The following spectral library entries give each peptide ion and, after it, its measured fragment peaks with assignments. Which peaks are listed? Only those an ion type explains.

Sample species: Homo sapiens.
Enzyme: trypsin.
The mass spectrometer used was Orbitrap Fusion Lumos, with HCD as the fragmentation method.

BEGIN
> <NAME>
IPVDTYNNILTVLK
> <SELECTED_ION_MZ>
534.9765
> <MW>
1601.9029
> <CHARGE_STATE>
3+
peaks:
  136.076 (61%) (imm Y)
  147.113 (27%) (y1)
  169.134 (8%) (int PV-CO)
  183.149 (21%) (a2)
  197.129 (16%) (int PV)
  199.180 (20%) (int IL-CO)
  201.123 (22%) (int TV)
  211.145 (11%) (b2)
  215.140 (10%) (int LT)
  227.176 (17%) (int IL)
  260.197 (29%) (y2)
  312.156 (11%) (int PVD)
  359.267 (15%) (y3)
  460.314 (40%) (y4)
  508.279 (8%) (b5-H2O)
  526.285 (27%) (b5)
  573.398 (100%) (y5)
  671.342 (10%) (b6-H2O)
  686.479 (10%) (y6)
  689.356 (17%) (b6)
  803.398 (34%) (b7)
  900.422 (20%) (b8-NH3)
  917.439 (44%) (b8)
END
Assignment confidence: 0.98